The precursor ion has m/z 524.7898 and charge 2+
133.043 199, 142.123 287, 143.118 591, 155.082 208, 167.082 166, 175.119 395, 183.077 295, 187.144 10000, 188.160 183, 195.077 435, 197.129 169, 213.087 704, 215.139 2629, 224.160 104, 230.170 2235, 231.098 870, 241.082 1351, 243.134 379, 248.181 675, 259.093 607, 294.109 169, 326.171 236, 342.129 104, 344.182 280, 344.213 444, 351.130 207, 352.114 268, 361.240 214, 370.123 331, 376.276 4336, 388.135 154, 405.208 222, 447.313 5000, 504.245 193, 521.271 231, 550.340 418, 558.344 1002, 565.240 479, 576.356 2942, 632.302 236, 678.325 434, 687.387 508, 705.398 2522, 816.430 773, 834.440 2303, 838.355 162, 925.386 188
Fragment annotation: 376.276 [y1 +K(+229.16)], 447.313 [y2 +A], 576.356 [y3 +E], 705.398 [y4 +E], 834.440 [y5 +E], 215.139 [b2 +TL], 344.182 [b3 +E], 558.344 [y3-18], 687.387 [y4-18], 816.430 [y5-18], 197.129 [b2-18], 326.171 [b3-18], 187.144 [a2], 231.098 [internal EE-28], 241.082 [internal EE-18], 243.134 [internal LE], 259.093 [internal EE], 370.123 [internal EEE-18], 388.135 [internal EEE], 230.170 [cleaved tag]
Proposed sequence: TLEEEAK(+229.16)
Est. probability: 99%
Modified residues: a TMT 6/10/11-plex tag on K7 | Precursor error: -0.0 ppm | Cleavages seen: 5 of 6 | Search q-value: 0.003 | Protein: Myosin-9 (MYH9, P35579) | Protein positions: 1175-1181 | Organism: Homo sapiens | Precursor neutral mass: 1047.565 Da | Stretches of unproven order: T1-L2

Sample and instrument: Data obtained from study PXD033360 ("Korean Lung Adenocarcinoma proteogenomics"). The origin of the sample is Homo sapiens. Conditions of this sample: material: lung tissue; clinical group: never-smoker lung adenocarcinoma without EGFR or ALK alteration; extract: tryptic peptides, high-pH reversed-phase fraction, global proteome; fraction: 17. Proteins were subjected to digestion with trypsin. Acquisition: HCD on Q Exactive.